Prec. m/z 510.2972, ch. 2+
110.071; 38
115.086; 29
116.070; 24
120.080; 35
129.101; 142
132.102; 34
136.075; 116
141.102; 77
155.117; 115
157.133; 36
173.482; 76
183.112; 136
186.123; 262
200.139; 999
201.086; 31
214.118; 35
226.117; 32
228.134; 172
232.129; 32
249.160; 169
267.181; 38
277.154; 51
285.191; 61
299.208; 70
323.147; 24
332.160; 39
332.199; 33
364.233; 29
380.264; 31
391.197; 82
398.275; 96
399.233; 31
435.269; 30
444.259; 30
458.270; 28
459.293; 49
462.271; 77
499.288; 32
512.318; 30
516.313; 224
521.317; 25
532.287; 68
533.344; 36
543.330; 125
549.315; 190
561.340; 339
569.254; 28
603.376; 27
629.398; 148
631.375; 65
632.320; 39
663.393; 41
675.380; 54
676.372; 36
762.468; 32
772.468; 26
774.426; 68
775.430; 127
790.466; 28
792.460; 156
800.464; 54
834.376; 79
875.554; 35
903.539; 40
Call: NIYIGKVNV (99%)
Modified residues: none; Error: -1.3 ppm; Backbone bonds with an ion: 5 of 8; Precursor neutral mass: 1018.580 Da
Assigned peaks: [(232.129, "y(2)"), (459.293, "y(4)"), (516.313, "y(5)"), (629.398, "y(6)"), (792.460, "y(7)"), (228.134, "b(2)"), (391.197, "b(3)"), (214.118, "y(2)-18"), (499.288, "y(5)-17"), (775.430, "y(7)-17"), (200.139, "a(2)"), (285.191, "internal GKV"), (299.208, "internal IGK"), (398.275, "internal IGKV"), (399.233, "internal GKVN"), (462.271, "internal YIGK"), (136.075, "imm. Y")]

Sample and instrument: The biological source of the sample is Homo sapiens. Sample conditions: run type: fraction series; strain: SK-N-MC expressing HLA-A*02:01; material: cells; health: Ewing sarcoma; treatment: untreated; extract: HLA class I peptides (bb7.2 immunoprecipitation); fraction: 10. No digest: the peptides were measured without adding a protease. Acquisition instrument: Orbitrap Fusion.